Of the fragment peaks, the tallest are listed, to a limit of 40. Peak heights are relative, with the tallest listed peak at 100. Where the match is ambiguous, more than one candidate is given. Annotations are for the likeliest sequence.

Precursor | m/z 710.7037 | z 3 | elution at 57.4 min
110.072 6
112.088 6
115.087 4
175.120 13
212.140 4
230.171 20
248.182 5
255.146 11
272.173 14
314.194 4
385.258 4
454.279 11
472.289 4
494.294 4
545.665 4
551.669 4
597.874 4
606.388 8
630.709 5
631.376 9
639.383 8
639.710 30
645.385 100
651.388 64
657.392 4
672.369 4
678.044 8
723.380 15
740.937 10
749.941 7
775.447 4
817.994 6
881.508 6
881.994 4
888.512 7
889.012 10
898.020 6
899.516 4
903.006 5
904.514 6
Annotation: 175.120 y1 | 272.173 y2 | 385.258 y3 | 255.146 y2-NH3 | 454.279 y4-H3PO4 | 723.380 y7-H3PO4 | 314.194 b4-H3PO4++ | 606.388 b7-H3PO4++ | 740.937 b10-H3PO4++ | 678.044 prec-H3PO4+++ | 112.088 imm. R-NH3 | 230.171 tag ion
Proposed sequence: [TMT6plex]-TRAS[Phospho]QVK[TMT6plex]PGDS[Phospho]LPR
Confidence: toss-up
Lower-ranked matches: [TMT6plex]-T[Phospho]RASQVK[TMT6plex]PGDS[Phospho]LPR (toss-up)
These differ only in where the modification sits.
Protein: Alpha-2A adrenergic receptor (Adra2a, Q01338)
Neutral mass: 2129.089 Da

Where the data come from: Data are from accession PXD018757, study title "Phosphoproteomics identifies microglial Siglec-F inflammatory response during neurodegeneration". Species of origin: Mus musculus. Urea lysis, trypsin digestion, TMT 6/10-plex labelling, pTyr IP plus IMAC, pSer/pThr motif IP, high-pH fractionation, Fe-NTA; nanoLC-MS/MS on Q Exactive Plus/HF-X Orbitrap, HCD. The sample: method: TMT labelled, phosphopeptide enrichment, LC-MS/MS. The digesting enzyme was trypsin. Fragmented using HCD.